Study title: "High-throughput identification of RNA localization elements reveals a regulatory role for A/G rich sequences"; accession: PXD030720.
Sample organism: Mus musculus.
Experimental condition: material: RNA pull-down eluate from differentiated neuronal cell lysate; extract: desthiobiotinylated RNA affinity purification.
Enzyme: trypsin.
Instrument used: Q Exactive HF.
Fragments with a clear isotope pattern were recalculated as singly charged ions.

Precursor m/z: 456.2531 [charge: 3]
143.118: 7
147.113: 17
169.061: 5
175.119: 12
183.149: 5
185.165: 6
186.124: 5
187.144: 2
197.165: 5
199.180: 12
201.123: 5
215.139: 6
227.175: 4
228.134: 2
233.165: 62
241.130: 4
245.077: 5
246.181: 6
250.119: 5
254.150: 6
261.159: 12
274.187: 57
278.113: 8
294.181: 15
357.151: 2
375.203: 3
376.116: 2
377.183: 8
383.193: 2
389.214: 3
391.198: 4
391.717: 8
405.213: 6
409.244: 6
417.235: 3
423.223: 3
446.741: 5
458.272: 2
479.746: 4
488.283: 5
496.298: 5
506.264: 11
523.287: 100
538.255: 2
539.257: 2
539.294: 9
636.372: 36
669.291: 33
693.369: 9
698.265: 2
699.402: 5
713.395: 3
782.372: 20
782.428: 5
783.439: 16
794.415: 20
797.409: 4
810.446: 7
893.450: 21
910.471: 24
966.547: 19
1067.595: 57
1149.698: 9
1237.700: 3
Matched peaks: b2-H2O at 169.061, y1 at 175.119, y2 at 274.187, b4-H2O at 383.193, y3 at 389.214, y4 at 488.283, b5-H2O at 539.294, y6 at 713.395, y7 at 810.446, y8 at 966.547, y9 at 1067.595, y11 at 1237.700
Peptide: EGITRPPQVDVR
Posterior probability: 99%
Theoretical neutral mass: 1365.7365 Da | Matched intensity: 24% | Protein's organism: Mus musculus | Precursor neutral mass: 1365.737 Da | Order not shown by the fragments: G2-I3, P7-Q8